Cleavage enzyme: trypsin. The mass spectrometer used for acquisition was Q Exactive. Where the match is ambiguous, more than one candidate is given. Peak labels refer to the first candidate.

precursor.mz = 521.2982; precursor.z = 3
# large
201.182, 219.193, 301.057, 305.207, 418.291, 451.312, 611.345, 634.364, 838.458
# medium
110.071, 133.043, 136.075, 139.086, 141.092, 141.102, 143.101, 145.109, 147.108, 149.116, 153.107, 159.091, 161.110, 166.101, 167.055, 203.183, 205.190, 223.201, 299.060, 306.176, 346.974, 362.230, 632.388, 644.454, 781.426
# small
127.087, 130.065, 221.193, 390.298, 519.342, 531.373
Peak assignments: 133.04 (Imm-C(cam)); 305.21 (tag ion); 306.18 (y2(2+)); 390.30 (a1); 418.29 (b1); 451.31 (y1); 519.34 (b2); 611.35 (y2); 634.36 (b3); 781.43 (b4); 838.46 (b5)
Rank 1: [+304.2054]-ITDFGLC[+57.0215]K[+304.2054] 0.95
Modified residues: an iTRAQ 8-plex tag on the N-terminus, carbamidomethylation on C7 and an iTRAQ 8-plex tag on K8
Elemental formula: C56[13C]14H116N16[15N]2O19S
Precursor mass error: -4.3 ppm
Explained intensity: 42%
Cleavages seen: 7 of 7
Measured neutral mass: 1560.873 Da
Residues the ladder does not order: none